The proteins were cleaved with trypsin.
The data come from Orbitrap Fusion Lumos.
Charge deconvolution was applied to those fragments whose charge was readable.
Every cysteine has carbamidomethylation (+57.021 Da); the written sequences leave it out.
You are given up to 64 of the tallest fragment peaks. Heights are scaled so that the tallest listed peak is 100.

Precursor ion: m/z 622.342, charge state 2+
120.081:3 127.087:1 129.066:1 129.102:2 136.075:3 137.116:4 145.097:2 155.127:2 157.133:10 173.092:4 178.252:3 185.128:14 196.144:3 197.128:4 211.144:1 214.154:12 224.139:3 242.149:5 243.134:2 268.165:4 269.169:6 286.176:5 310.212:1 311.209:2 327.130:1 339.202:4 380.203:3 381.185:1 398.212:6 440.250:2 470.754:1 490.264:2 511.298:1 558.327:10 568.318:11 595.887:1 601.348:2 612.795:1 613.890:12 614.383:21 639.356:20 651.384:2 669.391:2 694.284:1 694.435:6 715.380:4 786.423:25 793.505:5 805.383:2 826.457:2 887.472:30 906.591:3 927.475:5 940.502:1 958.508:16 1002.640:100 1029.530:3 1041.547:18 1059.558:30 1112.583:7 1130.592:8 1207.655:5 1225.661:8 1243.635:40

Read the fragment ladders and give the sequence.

The precursor sits at m/z 622.342 with charge 2+, so the neutral mass is 1242.669 Da.

Stepping through the y ions from the C-terminus, beginning from water plus a proton (19.018):
y1 155.127: +136.109 = K(+8.01)
y2 269.169: +114.042 = N
y3 398.212: +129.043 = E
y4 511.298: +113.086 = L/I
y5 568.318: +57.020 = G
y6 639.356: +71.038 = A
y7 786.423: +147.067 = F
y8 887.472: +101.049 = T
y9 958.508: +71.036 = A
y10 1059.558: +101.050 = T
y11 1130.592: +71.034 = A
Last y ion to MH+: 113.08 = L/I

Starting from a proton (1.007), the b series reads from the N-terminus:
b2 185.128: +184.121 = a gap that could be A + L/I
b3 286.176: +101.048 = T

The peptide comes out as LATATFAGIENK[+8.0142], calculated mass 1242.670 Da. Note that the steps do not separate L from I.

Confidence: near certain
Interpreted peaks: 155.127 y1, 269.169 y2, 398.212 y3, 511.298 y4, 568.318 y5, 639.356 y6, 786.423 y7, 887.472 y8, 958.508 y9, 1059.558 y10, 1130.592 y11, 185.128 b2, 286.176 b3, 137.116 y1-18, 380.203 y3-18, 381.185 y3-17, 940.502 y9-18, 470.754 y9-18^2, 1041.547 y10-18, 1112.583 y11-18, 268.165 b3-18, 339.202 b4-18, 440.250 b5-18, 715.380 b8-18, 157.133 a2, 129.066 AG internal, 145.097 AT-28 internal, 173.092 AT internal, 242.149 AGI internal, 243.134 IE internal, 120.081 immonium F